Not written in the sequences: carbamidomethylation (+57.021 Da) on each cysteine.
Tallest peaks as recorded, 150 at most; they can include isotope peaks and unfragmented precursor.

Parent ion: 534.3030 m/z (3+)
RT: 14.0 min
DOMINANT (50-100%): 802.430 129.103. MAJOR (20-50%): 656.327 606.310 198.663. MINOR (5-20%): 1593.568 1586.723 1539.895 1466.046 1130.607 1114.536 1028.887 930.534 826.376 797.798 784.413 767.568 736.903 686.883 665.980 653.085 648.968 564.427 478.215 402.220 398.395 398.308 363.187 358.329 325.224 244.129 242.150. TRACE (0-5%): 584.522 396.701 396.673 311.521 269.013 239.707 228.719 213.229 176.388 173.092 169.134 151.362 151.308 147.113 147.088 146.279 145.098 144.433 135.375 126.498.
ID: KTAAVAEKPVKDTDK [99%]
Modifications: none
Calculated mass: 1599.8832 Da
Precursor error: +2.5 ppm
Cleavages seen: 8 of 14
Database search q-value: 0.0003
From protein: Protein RecA (recA, A0A0B7H0C5)
Location: 365-379
Order not shown by the fragments: T2-V5, A6-E7, P9-V10, T13-D14
Labelled peaks: 147.11 = y1 | 363.19 = y3 | 478.22 = y4 | 606.31 = y5 | 802.43 = y7 | 930.53 = y8 | 1130.61 = y10 | 736.90 = y14 2+ | 129.10 = y1-H2O | 244.13 = y2-H2O | 173.09 = y3-H2O 2+ | 242.15 = AAV internal | 325.22 = KPV internal | 656.33 = PVKDTD internal

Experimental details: The sample: organism: Treponema phagedenis; material: cell pellet. Protease for the digest: trypsin. Instrument for these spectra: Q Exactive.